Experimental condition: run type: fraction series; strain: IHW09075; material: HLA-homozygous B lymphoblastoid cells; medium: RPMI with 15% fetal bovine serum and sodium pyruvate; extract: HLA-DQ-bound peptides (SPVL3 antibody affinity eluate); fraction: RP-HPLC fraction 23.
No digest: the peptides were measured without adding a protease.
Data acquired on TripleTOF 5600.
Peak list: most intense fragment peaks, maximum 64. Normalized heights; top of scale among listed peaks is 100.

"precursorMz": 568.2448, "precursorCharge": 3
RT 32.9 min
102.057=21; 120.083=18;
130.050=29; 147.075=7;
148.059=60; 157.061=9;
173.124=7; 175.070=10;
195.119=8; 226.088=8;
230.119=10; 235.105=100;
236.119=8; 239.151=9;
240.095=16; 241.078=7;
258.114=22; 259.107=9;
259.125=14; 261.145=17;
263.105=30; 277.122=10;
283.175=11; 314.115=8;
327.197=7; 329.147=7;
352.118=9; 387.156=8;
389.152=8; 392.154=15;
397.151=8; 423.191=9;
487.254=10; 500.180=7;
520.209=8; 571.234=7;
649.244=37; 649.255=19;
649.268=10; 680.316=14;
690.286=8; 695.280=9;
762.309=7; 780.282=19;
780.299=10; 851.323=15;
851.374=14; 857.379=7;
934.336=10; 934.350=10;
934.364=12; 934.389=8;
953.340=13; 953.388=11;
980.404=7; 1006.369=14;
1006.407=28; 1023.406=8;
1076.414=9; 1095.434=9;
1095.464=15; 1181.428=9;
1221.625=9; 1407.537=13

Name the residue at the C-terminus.
E = glutamate.

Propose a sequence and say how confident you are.
DFEQEMATAASSSSLE
Match probability: 0.99

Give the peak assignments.
* 235.11 = a2
* 148.06 = y1
* 649.24 = b5
* 263.11 = b2
* 130.05 = y1-H2O
* 102.06 = imm(E)
* 780.28 = b6
* 120.08 = imm(F)
* 261.15 = y2
* 851.32 = b7
* 392.15 = b3
* 1006.37 = b9-NH3
* 680.32 = y7
* 934.36 = b8-H2O
* 277.12 = internal-FE
* 175.07 = internal-SS
* 1076.41 = b10-H2O
* 157.06 = internal-SS-H2O
* 259.11 = internal-FE-H2O
* 1023.41 = b9
* 520.21 = b4
* 389.15 = internal-QEM
* 387.16 = internal-EQE
* 147.08 = internal-SS-CO